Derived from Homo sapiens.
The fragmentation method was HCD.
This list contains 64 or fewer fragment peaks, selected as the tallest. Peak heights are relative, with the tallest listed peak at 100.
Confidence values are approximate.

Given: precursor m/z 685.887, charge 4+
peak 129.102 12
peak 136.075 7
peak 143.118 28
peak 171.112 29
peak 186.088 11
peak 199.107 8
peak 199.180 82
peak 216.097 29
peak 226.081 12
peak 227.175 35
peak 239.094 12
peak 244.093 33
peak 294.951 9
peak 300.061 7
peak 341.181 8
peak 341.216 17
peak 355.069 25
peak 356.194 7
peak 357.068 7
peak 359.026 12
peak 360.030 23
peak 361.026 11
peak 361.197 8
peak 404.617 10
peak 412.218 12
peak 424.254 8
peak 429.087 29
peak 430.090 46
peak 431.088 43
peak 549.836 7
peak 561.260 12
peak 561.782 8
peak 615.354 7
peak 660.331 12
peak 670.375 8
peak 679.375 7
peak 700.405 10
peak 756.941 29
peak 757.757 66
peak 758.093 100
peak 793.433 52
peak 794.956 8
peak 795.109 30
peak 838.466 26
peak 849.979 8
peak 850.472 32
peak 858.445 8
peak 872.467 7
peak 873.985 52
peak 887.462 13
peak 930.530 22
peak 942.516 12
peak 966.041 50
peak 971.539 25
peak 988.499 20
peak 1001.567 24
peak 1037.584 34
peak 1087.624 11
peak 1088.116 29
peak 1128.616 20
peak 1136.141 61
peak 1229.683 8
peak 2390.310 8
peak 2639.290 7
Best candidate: IINEPTAAAIAYGLDKKVGAERN(deam)VLI 0.90
Chemical formula: C123H206N32O38 | Calculated mass: 2739.5171 Da | Explained intensity: 45% | Bonds covered: 12 of 25 | Precursor neutral mass: 2739.519 Da
Interpreted peaks: 872.467 is y8 | 971.539 is y9 | 756.941 is y14(2+) | 838.466 is y15(2+) | 873.985 is y16(2+) | 930.530 is y17(2+) | 966.041 is y18(2+) | 1001.567 is y19(2+) | 1087.624 is y21(2+) | 1136.141 is y22(2+) | 757.757 is y22(3+) | 227.175 is b2 | 341.216 is b3 | 199.180 is a2 | 341.181 is internal-PTAA | 412.218 is internal-PTAAA | 136.075 is immonium Y | 758.093 is y22(3+)+i